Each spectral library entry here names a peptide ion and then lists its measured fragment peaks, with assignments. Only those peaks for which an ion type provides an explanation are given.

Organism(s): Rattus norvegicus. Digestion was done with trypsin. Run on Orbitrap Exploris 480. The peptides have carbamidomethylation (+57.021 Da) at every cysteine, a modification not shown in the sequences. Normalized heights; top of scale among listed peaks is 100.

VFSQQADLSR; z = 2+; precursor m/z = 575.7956
120.08	99	F immonium
175.12	57	y1
219.15	64	a2
247.14	22	b2
262.15	15	y2
375.24	26	y3
490.26	13	y4
561.30	32	y5
689.36	45	y6
817.42	14	y7
904.45	100	y8
1051.52	16	y9
Match probability: 99%

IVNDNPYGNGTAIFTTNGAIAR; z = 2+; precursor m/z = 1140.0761
175.12	32	y1
185.16	31	a2
213.16	25	b2
230.08	21	int. ND
246.16	23	y2
327.20	13	b3
344.12	30	int. NDN
432.19	16	int. NPYG
442.23	16	b4
487.30	17	y5
556.27	19	b5
601.34	19	y6
702.39	29	y7
803.44	66	y8
862.44	17	y17^2
862.94	26	y17^2+i
950.51	100	y9
1063.59	51	y10
1134.63	48	y11
1235.68	21	y12
1292.70	76	y13
1406.75	30	y14
1463.76	100	y15
1626.82	25	y16
1706.86	13	y17-NH3
1723.88	88	y17
Match probability: 99%

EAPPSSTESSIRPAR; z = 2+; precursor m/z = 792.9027
173.09	3	a2
175.12	15	y1
201.09	5	b2
282.14	3	int. PPS
298.14	2	b3
343.21	10	y3
393.73	2	y7^2
599.27	2	int. PPSSTE
635.82	4	y12-NH3^2
644.34	10	y12^2
683.86	8	y13-H2O^2
684.35	43	y13-NH3^2
692.86	100	y13^2
719.38	2	y14-H2O^2
728.38	27	y14^2
783.90	54	p-H2O^2
786.46	4	y7
1103.58	2	y10
1173.59	2	y11-NH3
1242.59	3	b12
1287.67	9	y12
1410.68	3	b14
Match probability: 99%

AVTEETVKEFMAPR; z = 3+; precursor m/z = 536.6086
120.08	100	F immonium
143.12	73	a2
171.11	21	b2
175.12	16	y1
405.21	10	int. KEF
474.25	8	y4
621.32	15	y5
750.36	24	y6
878.46	31	y7
977.52	10	y8
1207.61	13	y10
1437.70	19	y12
Match probability: 99%